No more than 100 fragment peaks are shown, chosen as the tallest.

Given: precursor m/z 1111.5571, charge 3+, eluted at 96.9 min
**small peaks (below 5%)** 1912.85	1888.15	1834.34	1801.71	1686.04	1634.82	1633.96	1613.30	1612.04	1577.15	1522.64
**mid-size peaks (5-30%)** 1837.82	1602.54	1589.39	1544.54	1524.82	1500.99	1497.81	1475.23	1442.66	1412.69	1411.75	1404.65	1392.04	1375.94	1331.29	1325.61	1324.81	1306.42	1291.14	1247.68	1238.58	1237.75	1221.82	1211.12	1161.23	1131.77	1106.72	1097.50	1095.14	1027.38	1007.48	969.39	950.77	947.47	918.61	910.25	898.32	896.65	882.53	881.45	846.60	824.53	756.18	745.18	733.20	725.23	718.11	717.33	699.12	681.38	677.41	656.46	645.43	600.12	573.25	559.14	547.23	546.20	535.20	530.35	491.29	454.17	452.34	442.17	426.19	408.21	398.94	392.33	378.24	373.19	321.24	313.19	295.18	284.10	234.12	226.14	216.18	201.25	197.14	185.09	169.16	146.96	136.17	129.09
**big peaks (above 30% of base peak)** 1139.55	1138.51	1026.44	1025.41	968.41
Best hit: ITSVATTSNAVNSYSPQSLSSVLGSGFGELGSSK
ID confidence: 99%
Not ruled out: nothing close
Mods: none
Calculated mass: 3331.6420 Da
Precursor mass error: +2.3 ppm
Matched intensity: 48%
Bonds covered: 16 of 33
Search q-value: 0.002
Residues whose order the peaks leave open: I1-T6, T7-Q17, G28-E29, S33-K34
Peak annotations: {"y1-H2O": 129.09, "Y immonium": 136.17, "b2-H2O": 197.14, "y2-H2O": 216.18, "y2": 234.12, "b3-H2O": 284.10, "y3": 321.24, "y4": 378.24, "y5": 491.29, "b6": 573.25, "b7-H2O": 656.46, "y7": 677.41, "y8": 824.53, "y9": 881.45, "y9 M+1": 882.53, "y10": 968.41, "y10 M+1": 969.39, "y11-H2O": 1007.48, "y11": 1025.41, "y11 M+1": 1026.44, "y12": 1138.51, "y12 M+1": 1139.55, "y13": 1237.75, "y14": 1324.81, "y15": 1411.75, "y15 M+1": 1412.69, "b31-H2O++": 1497.81, "y16": 1524.82, "y17": 1612.04}

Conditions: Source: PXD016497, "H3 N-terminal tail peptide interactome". This sample is of Xenopus laevis origin. The study asks why the histone variant H3.3, and in particular its serine 31, is required for Xenopus gastrulation. Biotinylated H3.3 N-terminal tail peptides (wild type, S31A, phospho-mimic S31D) were used as baits in pull-downs from interphase or mitotic Xenopus egg extracts to identify proteins attracted or repelled by the S31 change. The sample: material: egg extract; extract: biotinylated H3.3 N-terminal tail peptide pull-down, streptavidin beads. Enzyme: trypsin. MS2 spectra: HCD, acquired on Orbitrap Fusion. Fragment m/z values are accurate only to about 0.5.